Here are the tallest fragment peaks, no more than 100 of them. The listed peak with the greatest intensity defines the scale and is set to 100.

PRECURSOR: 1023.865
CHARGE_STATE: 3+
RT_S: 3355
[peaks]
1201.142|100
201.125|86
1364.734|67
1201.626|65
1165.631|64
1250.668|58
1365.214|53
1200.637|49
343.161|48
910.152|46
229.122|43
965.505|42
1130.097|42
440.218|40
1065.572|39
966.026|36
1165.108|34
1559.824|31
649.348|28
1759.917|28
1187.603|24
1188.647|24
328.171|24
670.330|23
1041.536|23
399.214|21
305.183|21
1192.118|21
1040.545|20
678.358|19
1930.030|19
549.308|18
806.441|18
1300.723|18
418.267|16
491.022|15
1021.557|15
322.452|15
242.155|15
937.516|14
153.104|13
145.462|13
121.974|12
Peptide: DINPMVAAESLGLTVEELFSFKEMLSAK (confidence 0.90)
Mods: none | Elemental formula: C137H221N31O44S2 | Calculated mass: 3068.5450 Da | Intensity explained: 44% | Backbone bonds with an ion: 13 of 27 | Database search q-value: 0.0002 | Neutral mass: 3068.573 Da | Stretches of unproven order: D1-I2, M5-V6, A8-S10, L11-L18, S20-F21, S26-K28
Annotation: 201.125 (a2), 229.122 (b2), 305.183 (y3), 328.171 (PMV internal), 343.161 (b3), 418.267 (y4), 440.218 (b4), 549.308 (y5), 670.330 (b6), 678.358 (y6), 806.441 (y7), 1021.557 (y18(2+)), 1040.545 (y9), 1165.108 (y21(2+)), 1187.603 (y10), 1192.118 (y22-NH3(2+)), 1200.637 (y22(2+)), 1201.142 (y22(2+) M+1)

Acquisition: Enzyme: trypsin. The peptide ions were fragmented by HCD; the mass spectrometer was Orbitrap Exploris 480.